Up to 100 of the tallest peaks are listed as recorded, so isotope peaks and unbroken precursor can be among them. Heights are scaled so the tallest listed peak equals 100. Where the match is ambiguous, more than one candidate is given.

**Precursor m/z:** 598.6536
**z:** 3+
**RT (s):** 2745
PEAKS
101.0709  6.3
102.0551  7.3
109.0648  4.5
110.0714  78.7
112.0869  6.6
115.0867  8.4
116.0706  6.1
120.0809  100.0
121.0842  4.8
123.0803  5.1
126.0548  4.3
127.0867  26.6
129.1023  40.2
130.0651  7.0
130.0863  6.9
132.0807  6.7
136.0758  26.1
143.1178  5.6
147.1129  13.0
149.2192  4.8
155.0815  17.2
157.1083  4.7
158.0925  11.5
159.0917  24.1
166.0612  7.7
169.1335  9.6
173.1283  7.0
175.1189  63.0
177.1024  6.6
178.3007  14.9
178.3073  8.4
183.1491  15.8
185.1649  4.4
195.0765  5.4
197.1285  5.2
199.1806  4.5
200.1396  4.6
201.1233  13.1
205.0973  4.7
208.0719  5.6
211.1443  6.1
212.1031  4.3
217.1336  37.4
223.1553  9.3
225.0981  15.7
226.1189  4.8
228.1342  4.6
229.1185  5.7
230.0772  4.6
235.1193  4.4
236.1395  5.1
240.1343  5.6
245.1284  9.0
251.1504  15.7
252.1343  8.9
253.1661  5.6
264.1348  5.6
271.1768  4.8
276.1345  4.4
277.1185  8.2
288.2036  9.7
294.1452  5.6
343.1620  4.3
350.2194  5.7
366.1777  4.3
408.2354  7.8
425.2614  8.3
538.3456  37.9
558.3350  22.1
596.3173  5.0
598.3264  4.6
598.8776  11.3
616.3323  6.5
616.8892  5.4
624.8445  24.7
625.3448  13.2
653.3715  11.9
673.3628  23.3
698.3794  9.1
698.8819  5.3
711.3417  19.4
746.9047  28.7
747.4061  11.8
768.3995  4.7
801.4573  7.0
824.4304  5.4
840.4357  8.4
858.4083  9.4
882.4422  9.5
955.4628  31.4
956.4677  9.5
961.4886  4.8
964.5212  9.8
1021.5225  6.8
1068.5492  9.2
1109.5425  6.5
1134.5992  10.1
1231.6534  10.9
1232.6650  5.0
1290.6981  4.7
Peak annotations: y1 at 175.1189 | y2 at 288.2036 | y3 at 425.2614 | y4 at 538.3456 | y5 at 653.3715 | y6 at 768.3995 | y7 at 882.4422 | y10^2 at 624.8445 | y11^2 at 698.3794 | y12^2 at 746.9047 | b2 at 205.0973 | y1-H2O at 157.1083 | y1-NH3 at 158.0925 | y2-NH3 at 271.1768 | y3-NH3 at 408.2354 | y8-NH3 at 1021.5225 | y9-NH3 at 1134.5992 | y10-NH3 at 1231.6534 | y10-NH3^2 at 616.3323 | a2 at 177.1024 | GPP internal at 252.1343 | DIH internal at 366.1777 | PIRND internal at 596.3173 | PIRNDD internal at 711.3417 | immonium H at 110.0714 | immonium R-NH3 at 112.0869 | immonium F at 120.0809 | immonium F M+1 at 121.0842 | y10^2 M+1 at 625.3448 | y11^2 M+1 at 698.8819 | y12^2 M+1 at 747.4061 | y10-NH3 M+1 at 1232.6650
Candidate: FGPPFPIRNDDIHLR (99%)
Modifications: none; Precursor mass error: +0.9 ppm; Share of listed intensity explained: 45%; Backbone bonds with an ion: 11 of 14; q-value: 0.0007; Neutral mass: 1792.939 Da

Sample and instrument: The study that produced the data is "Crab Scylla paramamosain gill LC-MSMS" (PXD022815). The sample is from Scylla paramamosain. Digestion of the proteins employed trypsin. The instrument was Orbitrap Fusion Lumos, and the fragmentation method was HCD.